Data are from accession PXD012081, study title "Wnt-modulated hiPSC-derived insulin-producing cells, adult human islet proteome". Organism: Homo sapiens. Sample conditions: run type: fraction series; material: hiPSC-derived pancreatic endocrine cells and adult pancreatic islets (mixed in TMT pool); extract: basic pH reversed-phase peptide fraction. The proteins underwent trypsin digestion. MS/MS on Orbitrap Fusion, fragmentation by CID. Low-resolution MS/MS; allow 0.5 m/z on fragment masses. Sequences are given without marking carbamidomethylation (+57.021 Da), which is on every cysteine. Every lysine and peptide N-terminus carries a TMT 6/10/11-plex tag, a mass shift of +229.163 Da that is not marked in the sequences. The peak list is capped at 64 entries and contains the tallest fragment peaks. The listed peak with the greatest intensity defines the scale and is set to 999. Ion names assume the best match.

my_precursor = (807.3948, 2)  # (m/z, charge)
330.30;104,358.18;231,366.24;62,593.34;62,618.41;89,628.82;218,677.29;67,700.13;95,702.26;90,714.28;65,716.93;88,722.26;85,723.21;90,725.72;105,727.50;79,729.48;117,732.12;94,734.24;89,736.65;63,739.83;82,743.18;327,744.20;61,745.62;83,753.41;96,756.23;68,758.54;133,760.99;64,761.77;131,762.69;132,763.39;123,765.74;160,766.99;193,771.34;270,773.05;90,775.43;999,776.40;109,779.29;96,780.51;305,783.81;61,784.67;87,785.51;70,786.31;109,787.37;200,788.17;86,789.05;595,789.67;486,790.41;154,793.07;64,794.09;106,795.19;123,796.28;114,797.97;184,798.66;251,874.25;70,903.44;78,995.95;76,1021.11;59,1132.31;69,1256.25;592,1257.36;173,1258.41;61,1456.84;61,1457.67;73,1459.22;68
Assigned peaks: a1+ = 330.30, b1+ = 358.18, y3+ = 593.34, b3+ = 618.41, y8++ = 628.82, b4-H2O+ = 714.28, y4+ = 722.26, p-H2O++ = 798.66, b5-H2O+ = 874.25, y8+ = 1256.25, y8+ iso1 = 1257.36
Candidate: QPYNCECGK
P(correct): 95%
Could also be: none
Modified residues: only the fixed ones; Theoretical neutral mass: 1612.7743 Da; Precursor error: +0.4 ppm; Intensity explained: 20%; Bond coverage: 4 of 8; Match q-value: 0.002; Source protein: Zinc finger protein 62 homolog (ZFP62, Q8NB50); Residues whose order the peaks leave open: P2-Y3, N4-C5, C7-K9